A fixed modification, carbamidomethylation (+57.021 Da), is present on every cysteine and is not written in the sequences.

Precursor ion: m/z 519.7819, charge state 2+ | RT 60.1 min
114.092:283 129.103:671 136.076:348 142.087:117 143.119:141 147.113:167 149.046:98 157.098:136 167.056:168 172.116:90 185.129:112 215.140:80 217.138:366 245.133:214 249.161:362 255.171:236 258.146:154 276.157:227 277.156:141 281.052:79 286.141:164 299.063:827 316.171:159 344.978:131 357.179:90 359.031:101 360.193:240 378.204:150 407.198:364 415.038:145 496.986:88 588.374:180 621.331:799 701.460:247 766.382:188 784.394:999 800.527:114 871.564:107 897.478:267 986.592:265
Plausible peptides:
- (+42.01)-VIYTLMEK | almost certain, 99%
Calculated monoisotopic mass: 1037.5467 Da; Precursor mass error: +2.4 ppm; Backbone bonds with an ion: 6 of 7; Source protein: Regulator of G-protein signaling 1 (RGS1, Q08116); Location: 177-184; Organism: Homo sapiens; Precursor neutral mass: 1037.549 Da; Residues the ladder does not order: T4-L5
Identified fragments: a1 = 114.092; y1-H2O = 129.103; immonium Y = 136.076; b1 = 142.087; y1 = 147.113; internal-TL = 215.140; internal-LM-CO = 217.138; internal-LM = 245.133; internal-IY-CO = 249.161; b2 = 255.171; y2-H2O = 258.146; y2 = 276.157; internal-IY = 277.156; internal-IYT-H2O = 360.193; internal-IYT = 378.204; y3 = 407.198; y5 = 621.331; y6-H2O = 766.382; y6 = 784.394; y7 = 897.478

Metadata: The biological source of the sample is Homo sapiens. Proteins were subjected to digestion with trypsin. Tandem mass spectra were obtained by HCD.